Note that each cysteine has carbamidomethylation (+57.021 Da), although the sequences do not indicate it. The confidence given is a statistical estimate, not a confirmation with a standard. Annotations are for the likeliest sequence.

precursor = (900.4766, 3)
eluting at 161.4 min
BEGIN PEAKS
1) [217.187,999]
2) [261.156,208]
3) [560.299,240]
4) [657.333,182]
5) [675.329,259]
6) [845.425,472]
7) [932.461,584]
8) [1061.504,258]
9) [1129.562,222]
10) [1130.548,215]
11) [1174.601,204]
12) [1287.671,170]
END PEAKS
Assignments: y2 261.156 | y5 560.299 | y6 675.329 | y8 845.425 | y9 932.461 | y10 1061.504 | y11 1174.601 | y12 1287.671 | b11 1129.562
Match: SVDPTANPYLALAVLLESGLDGIENK 0.90
Modifications: none | Calculated monoisotopic mass: 2698.4065 Da | Mass error: +0.5 ppm | Bonds covered: 9 of 25 | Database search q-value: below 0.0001 | Stretches of unproven order: S1-A11, L12-V14, G19-L20, G22-E24, N25-K26

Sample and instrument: Organism(s): Streptococcus mutans serotype C. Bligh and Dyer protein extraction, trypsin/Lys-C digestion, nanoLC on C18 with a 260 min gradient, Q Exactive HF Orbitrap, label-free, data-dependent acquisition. Sample conditions: material: cytoplasmic membrane; medium: Terleckyj defined medium; genotype: srtA deletion. Proteolytic enzyme: trypsin. Tandem mass spectra were obtained on Q Exactive HF.